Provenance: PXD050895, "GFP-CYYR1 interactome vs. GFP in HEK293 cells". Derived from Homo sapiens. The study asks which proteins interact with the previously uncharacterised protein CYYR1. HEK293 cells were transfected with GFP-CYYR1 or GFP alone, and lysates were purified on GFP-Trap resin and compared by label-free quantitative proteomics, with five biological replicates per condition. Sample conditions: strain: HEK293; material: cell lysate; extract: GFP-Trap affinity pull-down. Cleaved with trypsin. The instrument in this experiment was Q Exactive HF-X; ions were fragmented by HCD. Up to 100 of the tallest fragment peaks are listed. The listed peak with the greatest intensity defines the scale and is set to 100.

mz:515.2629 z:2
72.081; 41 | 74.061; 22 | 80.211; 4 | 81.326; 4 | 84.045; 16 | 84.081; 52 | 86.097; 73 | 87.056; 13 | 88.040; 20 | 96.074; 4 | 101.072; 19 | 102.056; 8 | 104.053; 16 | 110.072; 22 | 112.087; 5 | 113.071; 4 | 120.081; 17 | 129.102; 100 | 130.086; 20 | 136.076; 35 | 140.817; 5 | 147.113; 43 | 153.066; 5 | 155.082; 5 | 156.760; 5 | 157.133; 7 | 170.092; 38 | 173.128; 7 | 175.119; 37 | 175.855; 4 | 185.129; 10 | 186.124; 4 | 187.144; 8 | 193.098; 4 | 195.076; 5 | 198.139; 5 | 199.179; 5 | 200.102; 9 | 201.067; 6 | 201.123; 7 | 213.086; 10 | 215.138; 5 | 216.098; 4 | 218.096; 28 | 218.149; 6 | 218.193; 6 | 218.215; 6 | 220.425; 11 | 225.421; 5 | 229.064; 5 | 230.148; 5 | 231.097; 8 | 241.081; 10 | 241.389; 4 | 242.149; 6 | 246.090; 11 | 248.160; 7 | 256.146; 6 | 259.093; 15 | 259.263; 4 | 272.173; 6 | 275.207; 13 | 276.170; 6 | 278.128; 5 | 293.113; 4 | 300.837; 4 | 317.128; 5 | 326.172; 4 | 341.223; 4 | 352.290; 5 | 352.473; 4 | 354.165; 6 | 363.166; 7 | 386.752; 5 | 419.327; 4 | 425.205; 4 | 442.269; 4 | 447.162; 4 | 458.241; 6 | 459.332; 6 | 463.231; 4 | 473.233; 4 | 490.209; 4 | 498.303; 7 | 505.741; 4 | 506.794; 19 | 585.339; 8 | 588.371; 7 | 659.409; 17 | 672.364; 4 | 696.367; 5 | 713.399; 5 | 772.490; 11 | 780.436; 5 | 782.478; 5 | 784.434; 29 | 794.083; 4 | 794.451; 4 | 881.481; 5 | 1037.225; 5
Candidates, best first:
  NMAQYFKK (0.99)
Molecular formula: C47H72N12O12S | Calculated monoisotopic mass: 1028.5113 Da | Backbone bonds with an ion: 6 of 7 | From protein: 1-phosphatidylinositol 4,5-bisphosphate phosphodiesterase gamma-1 (PLCG1, P19174) | Position in protein: 424-431
Labelled peaks: 84.045 [Imm-Q-NH3], 84.081 [Imm-K-NH3], 87.056 [a1], 101.072 [Imm-Q], 104.053 [Imm-M], 120.081 [Imm-F], 129.102 [y1-H2O], 130.086 [y1-NH3], 136.076 [Imm-Y], 147.113 [y1], 218.096 [a2], 229.064 [b2-NH3], 246.090 [b2], 275.207 [y2], 317.128 [b3], 363.166 [internal-AQY], 458.241 [y7++], 585.339 [y4], 696.367 [y5-NH3], 713.399 [y5], 784.434 [y6]